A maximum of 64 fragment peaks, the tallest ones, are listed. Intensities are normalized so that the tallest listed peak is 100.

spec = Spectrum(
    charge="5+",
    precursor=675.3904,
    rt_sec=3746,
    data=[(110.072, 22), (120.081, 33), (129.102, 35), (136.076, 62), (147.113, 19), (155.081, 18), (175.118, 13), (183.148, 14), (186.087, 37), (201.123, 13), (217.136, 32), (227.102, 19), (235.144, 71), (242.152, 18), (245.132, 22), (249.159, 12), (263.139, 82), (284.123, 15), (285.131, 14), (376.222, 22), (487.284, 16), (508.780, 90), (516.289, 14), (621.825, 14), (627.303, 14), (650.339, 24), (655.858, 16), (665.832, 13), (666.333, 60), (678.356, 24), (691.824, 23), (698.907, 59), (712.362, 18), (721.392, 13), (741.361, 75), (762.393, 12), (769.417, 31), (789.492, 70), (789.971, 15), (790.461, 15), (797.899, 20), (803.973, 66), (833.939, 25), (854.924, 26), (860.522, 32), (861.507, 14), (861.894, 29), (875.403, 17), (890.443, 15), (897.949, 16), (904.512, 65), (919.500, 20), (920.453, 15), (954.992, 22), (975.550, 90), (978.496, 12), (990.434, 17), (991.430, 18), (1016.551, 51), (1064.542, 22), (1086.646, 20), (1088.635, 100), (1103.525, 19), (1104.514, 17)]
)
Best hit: SLLHRLPPTAPGVGPLLLQLGPEPPTPHPGVSK
Probability: 90%
Also possible: none in contention
Elemental formula: C156H254N42O41
Intensity explained: 31%
Bonds covered: 12 of 32
Observed mass: 3371.916 Da
Stretches of unproven order: S1-L2, L3-A10, P11-G14, P15-L16, L18-L20, P22-E23, P25-T26, P27-H28, P29-S32
Labelled peaks:
147.11: y(1)
487.28: y(5)
721.39: y(7)
919.50: y(9)
1016.55: y(10)
508.78: y(10)++
621.83: y(12)++
650.34: y(13)++
201.12: b(2)
1086.65: b(10)
698.91: b(14)++
803.97: b(16)++
860.52: b(17)++
129.10: y(1)-H2O
235.14: y(5)-H2O++
762.39: y(15)-NH3++
284.12: int. GPE
110.07: imm. H
Likely co-fragmented peptide: VYLADPVVFTVK [z=2] - b(2) 263.14, b(3) 376.22, y(8) 904.51, y(9) 975.55, y(10) 1088.64

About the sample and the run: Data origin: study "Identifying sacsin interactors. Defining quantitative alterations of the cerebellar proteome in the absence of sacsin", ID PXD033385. The study's record names Homo sapiens and Mus musculus. Recorded for this sample: strain: C57BL/6; material: cerebellum; genotype: wild type; extract: whole tissue lysate (8 M urea); method: Orbitrap Exploris 480. The digestion used trypsin. Ion dissociation was performed by HCD.